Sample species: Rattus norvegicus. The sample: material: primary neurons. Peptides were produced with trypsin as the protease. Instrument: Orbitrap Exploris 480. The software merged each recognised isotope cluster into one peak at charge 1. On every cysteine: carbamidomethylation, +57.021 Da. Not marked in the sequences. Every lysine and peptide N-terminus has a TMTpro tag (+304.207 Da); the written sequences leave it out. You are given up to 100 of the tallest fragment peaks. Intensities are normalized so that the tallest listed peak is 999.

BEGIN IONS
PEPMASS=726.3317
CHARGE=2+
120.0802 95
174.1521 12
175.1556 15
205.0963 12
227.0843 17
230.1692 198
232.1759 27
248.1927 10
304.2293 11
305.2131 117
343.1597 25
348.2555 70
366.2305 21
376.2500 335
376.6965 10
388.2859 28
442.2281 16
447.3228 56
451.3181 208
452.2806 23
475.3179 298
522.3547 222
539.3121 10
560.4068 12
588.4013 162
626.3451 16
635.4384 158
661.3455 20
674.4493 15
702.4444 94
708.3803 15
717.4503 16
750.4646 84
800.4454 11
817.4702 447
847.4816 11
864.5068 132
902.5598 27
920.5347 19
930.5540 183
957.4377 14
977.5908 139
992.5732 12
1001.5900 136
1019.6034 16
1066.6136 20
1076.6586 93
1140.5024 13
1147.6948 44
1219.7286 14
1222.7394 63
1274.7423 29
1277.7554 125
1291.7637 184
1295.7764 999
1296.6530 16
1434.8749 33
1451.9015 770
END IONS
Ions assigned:
intact tag	305.21
imm(F)	120.08
b1	452.28
b3	626.35
b7	957.44
b10-H2O	1140.50
b2	539.31
Top candidate: FSSCGGGGGSFGA
P(correct): 0.50
Neutral mass: 1450.649 Da